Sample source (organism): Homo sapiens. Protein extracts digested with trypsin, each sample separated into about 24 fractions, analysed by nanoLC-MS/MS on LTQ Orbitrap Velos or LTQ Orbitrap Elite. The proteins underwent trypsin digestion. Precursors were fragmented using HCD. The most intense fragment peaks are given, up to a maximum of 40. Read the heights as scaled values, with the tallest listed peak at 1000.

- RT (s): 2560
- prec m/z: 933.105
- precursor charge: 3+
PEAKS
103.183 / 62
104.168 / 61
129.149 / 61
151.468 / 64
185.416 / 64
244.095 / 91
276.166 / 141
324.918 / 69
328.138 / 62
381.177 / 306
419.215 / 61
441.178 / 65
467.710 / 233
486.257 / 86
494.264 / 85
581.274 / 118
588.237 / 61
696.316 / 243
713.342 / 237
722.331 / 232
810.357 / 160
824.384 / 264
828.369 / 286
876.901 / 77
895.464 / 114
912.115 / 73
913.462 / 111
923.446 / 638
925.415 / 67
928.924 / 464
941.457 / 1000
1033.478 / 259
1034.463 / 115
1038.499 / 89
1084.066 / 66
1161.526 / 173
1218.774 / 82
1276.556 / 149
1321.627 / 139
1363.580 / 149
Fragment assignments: [(276.17, "y2 +TR"), (722.33, "y6"), (467.71, "y8^2+ +PD"), (1033.48, "y9 +V"), (1161.53, "y10 +Q"), (581.27, "y10^2+"), (1276.56, "y11 +D"), (1363.58, "y12 +S"), (928.92, "y17^2+"), (713.34, "b6"), (828.37, "b7 +D"), (941.46, "b8 +I"), (1038.50, "b9 +P"), (1321.63, "b12 +PAD"), (1034.46, "y19-NH3^2+"), (696.32, "b6-NH3"), (810.36, "b7-H2O"), (923.45, "b8-H2O"), (913.46, "a8"), (381.18, "internal PPAD"), (486.26, "internal KEDI")]
Matches:
* (+42.01)-EGVQKEDIPPADLSDQVPDTESETR - 99%
Mods: acetylation on the N-terminus; Theoretical neutral mass: 2796.2937 Da; Bonds covered: 12 of 24; From protein: Complement C3 (C3, P01024); Order taken from the database: E1-E6, P10-D12, P18-D19, T20-E23, T24-R25